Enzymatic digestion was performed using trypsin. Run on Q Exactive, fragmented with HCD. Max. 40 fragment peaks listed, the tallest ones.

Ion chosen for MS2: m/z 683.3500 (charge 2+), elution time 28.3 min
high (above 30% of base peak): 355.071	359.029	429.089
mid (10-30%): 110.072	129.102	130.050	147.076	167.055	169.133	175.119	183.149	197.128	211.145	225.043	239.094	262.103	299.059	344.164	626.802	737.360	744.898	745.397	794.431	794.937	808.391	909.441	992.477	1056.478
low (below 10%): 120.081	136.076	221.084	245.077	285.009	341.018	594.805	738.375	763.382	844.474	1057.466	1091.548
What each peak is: imm. F 120.081 | y1 175.119 | a2 183.149 | b2 211.145 | y11-CH4SO++ 594.805 | y11++ 626.802 | y6 737.360 | y7 808.391 | y8 909.441 | y9-CH4SO 992.477 | y9 1056.478 | y10-CH4SO 1091.548
Possible identities: {"LPVM(+15.99)TAGTEFQR": "secure"}
Chemical formula: C59H96N16O19S
Precursor error: +7.0 ppm
Intensity explained: 24%
Bond coverage: 7 of 11
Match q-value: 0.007
Neutral mass: 1364.685 Da
Order not fixed by the main ion series: G7-Q11